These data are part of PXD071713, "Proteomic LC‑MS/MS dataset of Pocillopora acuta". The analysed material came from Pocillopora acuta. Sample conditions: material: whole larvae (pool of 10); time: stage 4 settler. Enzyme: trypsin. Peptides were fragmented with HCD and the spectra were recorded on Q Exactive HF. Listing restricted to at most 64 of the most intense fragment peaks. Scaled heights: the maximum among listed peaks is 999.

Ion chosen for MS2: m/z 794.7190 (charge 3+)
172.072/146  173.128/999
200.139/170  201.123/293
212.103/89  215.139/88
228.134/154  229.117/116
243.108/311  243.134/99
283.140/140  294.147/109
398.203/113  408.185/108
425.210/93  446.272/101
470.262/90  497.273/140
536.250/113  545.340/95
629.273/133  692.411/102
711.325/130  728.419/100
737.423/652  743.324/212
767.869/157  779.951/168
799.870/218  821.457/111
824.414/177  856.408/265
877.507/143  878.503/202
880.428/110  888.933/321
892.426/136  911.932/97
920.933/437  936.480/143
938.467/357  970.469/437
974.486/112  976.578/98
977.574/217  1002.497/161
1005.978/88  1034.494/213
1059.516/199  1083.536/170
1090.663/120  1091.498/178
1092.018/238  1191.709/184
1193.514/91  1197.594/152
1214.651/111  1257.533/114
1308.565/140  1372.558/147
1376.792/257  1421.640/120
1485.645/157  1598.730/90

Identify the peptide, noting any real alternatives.
SLNGAVELLLGC(cam)FREEDGQM(ox)K
Certainty: confident
Other contenders: none close

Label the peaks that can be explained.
[(294.15, "y(2)"), (1372.56, "y(11)"), (1485.65, "y(12)"), (743.32, "y(12)++"), (1598.73, "y(13)"), (799.87, "y(13)++"), (856.41, "y(14)++"), (920.93, "y(15)++"), (970.47, "y(16)++"), (1005.98, "y(17)++"), (1034.49, "y(18)++"), (201.12, "b(2)"), (1308.57, "y(11)-CH4SO"), (1421.64, "y(12)-CH4SO"), (711.33, "y(12)-CH4SO++"), (767.87, "y(13)-CH4SO++"), (824.41, "y(14)-CH4SO++"), (888.93, "y(15)-CH4SO++"), (911.93, "y(15)-H2O++"), (938.47, "y(16)-CH4SO++"), (1002.50, "y(18)-CH4SO++"), (425.21, "b(5)-H2O"), (173.13, "a(2)"), (228.13, "int(GAV)"), (243.11, "int(NGA)")]

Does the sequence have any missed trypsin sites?
The count is 1, after R14.

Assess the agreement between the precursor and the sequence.
Against the calculated m/z of 794.7191, the error is -0.2 ppm.

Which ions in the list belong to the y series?
y2, y11, y12, y13, y14, y15, y16, y17 and y18.

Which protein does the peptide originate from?
IMS import disulfide relay-system CHCH-CHCH-like Cx9C domain-containing protein (pdam_00004326, A0A3M6T8D6, Pocillopora damicornis), residues 58 to 78 (not unique: other genes encoding it, 1).